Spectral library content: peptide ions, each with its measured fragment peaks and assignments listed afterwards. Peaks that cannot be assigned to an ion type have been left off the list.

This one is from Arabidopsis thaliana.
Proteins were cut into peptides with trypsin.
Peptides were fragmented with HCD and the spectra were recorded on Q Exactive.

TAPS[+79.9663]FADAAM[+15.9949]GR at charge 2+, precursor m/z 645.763
145.097 0.06 = a2 / 173.092 0.05 = b2 / 175.119 0.06 = y1 / 450.214 0.04 = y4 / 510.732 0.34 = y10-H3PO4 2+ / 521.253 0.06 = y5 / 527.719 0.05 = y10-CH4SO 2+ / 559.720 1.00 = y10 2+ /
595.239 0.03 = y11 2+ / 636.277 0.14 = y6 / 707.313 0.09 = y7 / 854.385 0.05 = y8 / 923.402 0.04 = y9-H3PO4 / 1020.455 0.06 = y10-H3PO4
Estimated probability: 0.99

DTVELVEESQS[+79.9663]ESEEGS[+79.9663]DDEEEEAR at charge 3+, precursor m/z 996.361
217.082 0.36 = b2 / 229.118 0.26 = int(VE) / 243.135 0.08 = int(EL) / 246.156 0.46 = y2 / 259.092 0.11 = int(EE) / 298.140 0.56 = b3-H2O / 316.151 0.27 = b3 / 342.203 0.18 = int(VEL) /
346.125 0.10 = int(EES) / 375.199 0.39 = y3 / 427.182 0.12 = b4-H2O / 445.193 0.87 = b4 / 504.241 0.44 = y4 / 530.283 0.15 = a5 / 540.267 0.29 = b5-H2O / 558.277 0.86 = b5 /
559.715 0.34 = y10-H3PO4 2+ / 624.237 0.10 = y11-H3PO4 2+ / 633.284 0.43 = y5 / 639.334 0.23 = b6-H2O / 657.345 0.61 = b6 / 673.226 0.17 = y11 2+ / 737.749 0.09 = y12 2+ / 762.327 0.32 = y6 /
781.266 0.11 = y13 2+ / 786.388 0.26 = b7 / 877.354 0.37 = y7 / 880.296 0.14 = y15-H3PO4 2+ / 897.422 0.08 = b8-H2O / 915.433 0.18 = b8 / 987.842 0.25 = y17-H3PO4 2+ / 992.378 0.20 = y8 /
1002.464 0.10 = b9 / 1036.828 0.13 = y17 2+ / 1052.361 0.13 = y18-H3PO4 2+ / 1061.402 0.12 = y9-H3PO4 / 1116.883 0.23 = y19-H3PO4 2+ / 1118.424 1.00 = y10-H3PO4 / 1159.377 0.15 = y9 / 1165.863 0.13 = y19 2+ /
1216.400 0.41 = y10 / 1247.463 0.28 = y11-H3PO4 / 1287.485 0.09 = y22-H3PO4 2+ / 1327.438 0.20 = y11-H2O / 1345.447 0.13 = y11 / 1376.508 0.17 = y12-H3PO4 / 1463.540 0.18 = y13-H3PO4 / 1592.583 0.09 = y14-H3PO4
Estimated probability: 0.98

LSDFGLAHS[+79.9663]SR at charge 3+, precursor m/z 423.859
173.128 0.46 = a2 / 175.071 0.04 = int(SD-CO) / 175.119 0.11 = y1 / 201.124 0.28 = b2 / 203.066 0.11 = int(SD) / 205.097 0.05 = int(FG) / 235.107 0.23 = int(DF-CO) / 262.151 0.19 = y2 /
263.102 0.08 = int(DF) / 270.138 0.05 = y5-H3PO4 2+ / 283.608 0.06 = y4 2+ / 298.140 0.05 = b3-H2O / 316.152 0.05 = b3 / 318.182 0.04 = int(FGL) / 319.126 0.09 = y5 2+ / 320.124 0.18 = int(DFG) /
326.680 0.05 = y6-H3PO4 2+ / 331.173 0.08 = y3-H3PO4 / 350.135 0.04 = int(SDF) / 355.190 0.19 = y7-H3PO4 2+ / 375.669 0.06 = y6 2+ / 404.179 0.30 = y7 2+ / 407.157 0.13 = int(SDFG) / 428.725 0.36 = y8-H3PO4 2+ /
429.150 0.08 = y3 / 468.231 0.40 = y4-H3PO4 / 477.713 0.41 = y8 2+ / 486.239 0.35 = y9-H3PO4 2+ / 492.245 0.05 = a5 / 520.240 0.06 = b5 / 529.755 0.74 = y10-H3PO4 2+ / 535.226 0.49 = y9 2+ /
539.269 0.49 = y5-H3PO4 / 566.207 0.09 = y4 / 569.739 0.07 = y10-H2O 2+ / 578.743 1.00 = y10 2+ / 637.245 0.27 = y5 / 652.353 0.12 = y6-H3PO4 / 709.374 0.35 = y7-H3PO4 / 750.330 0.07 = y6 /
807.351 0.16 = y7 / 856.447 0.07 = y8-H3PO4
Estimated probability: 0.95

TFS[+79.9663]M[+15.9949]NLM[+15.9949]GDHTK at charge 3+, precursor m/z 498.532
221.129 1.00 = a2 / 248.160 0.13 = y2 / 249.123 0.19 = b2 / 310.115 0.04 = int(GDH) / 320.656 0.05 = y6-CH4SO 2+ / 352.655 0.14 = y6 2+ / 385.219 0.13 = y3 / 409.198 0.10 = y7 2+ /
411.162 0.04 = int(GDHT) / 432.190 0.14 = int(NLM[+15.9949]G) / 464.849 0.07 = y11 3+ / 465.182 0.08 = b4-H3PO4 / 465.872 0.45 = prec-H3PO4 3+ / 477.197 0.16 = prec-CH4SO 3+ / 492.528 0.07 = prec-H2O 3+ / 492.859 0.11 = prec-NH3 3+ /
500.246 0.04 = y4 / 539.257 0.10 = y5-H2O / 557.268 0.56 = y5 / 574.247 0.53 = y10-H3PO4 2+ / 579.224 0.26 = b5-H3PO4 / 591.232 0.08 = y10-CH4SO 2+ / 623.236 0.21 = y10 2+ / 640.308 0.16 = y6-CH4SO /
647.781 0.24 = y11-H3PO4 2+ / 677.199 0.18 = b5 / 686.294 0.05 = y6-H2O / 692.308 0.17 = b6-H3PO4 / 704.303 0.42 = y6 / 790.283 0.06 = b6 / 817.391 0.07 = y7 / 931.432 0.05 = y8
Estimated probability: 0.99